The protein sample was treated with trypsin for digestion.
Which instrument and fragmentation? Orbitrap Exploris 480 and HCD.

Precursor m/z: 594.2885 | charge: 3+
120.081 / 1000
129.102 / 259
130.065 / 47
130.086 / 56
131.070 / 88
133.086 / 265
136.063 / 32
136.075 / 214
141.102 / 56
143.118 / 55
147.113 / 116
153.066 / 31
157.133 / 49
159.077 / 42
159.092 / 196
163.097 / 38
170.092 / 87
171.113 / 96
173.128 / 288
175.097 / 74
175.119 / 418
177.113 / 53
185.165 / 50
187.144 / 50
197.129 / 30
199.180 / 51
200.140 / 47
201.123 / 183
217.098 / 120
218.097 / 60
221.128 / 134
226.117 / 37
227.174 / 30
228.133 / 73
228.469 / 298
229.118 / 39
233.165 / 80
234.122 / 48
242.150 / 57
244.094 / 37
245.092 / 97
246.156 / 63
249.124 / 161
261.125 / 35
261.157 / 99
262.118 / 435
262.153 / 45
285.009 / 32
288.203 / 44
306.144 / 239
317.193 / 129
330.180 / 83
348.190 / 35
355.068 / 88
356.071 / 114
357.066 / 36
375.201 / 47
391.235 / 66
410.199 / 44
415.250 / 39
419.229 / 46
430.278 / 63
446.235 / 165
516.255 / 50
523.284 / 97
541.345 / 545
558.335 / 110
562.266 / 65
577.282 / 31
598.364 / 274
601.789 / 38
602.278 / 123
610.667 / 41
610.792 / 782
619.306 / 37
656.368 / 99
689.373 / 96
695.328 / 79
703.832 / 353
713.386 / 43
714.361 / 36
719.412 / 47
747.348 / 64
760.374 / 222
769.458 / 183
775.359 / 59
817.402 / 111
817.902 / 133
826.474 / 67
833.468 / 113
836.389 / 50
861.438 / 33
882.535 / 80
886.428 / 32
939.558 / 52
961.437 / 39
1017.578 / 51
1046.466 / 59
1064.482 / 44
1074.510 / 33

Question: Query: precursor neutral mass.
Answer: With 1.00728 as the proton mass, (m/z − 1.00728) × 3 = 1779.844 Da.

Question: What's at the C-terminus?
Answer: R = arginine.

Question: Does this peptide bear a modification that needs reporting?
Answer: No, nothing to report.

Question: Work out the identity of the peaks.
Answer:
| m/z | ion |
|---|---|
| 120.081 | immonium F |
| 136.075 | immonium Y |
| 159.092 | immonium W |
| 175.119 | y1 |
| 234.122 | a2 |
| 245.092 | b2-NH3 |
| 262.118 | b2 |
| 375.201 | b3 |
| 446.235 | y4 |
| 562.266 | y9^2+ |
| 703.832 | y11^2+ |
| 760.374 | y12^2+ |
| 817.402 | y13^2+ |
| 817.902 | y13^2+ iso1 |

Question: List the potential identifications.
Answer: FNIWPGYRWDGVDR, 99%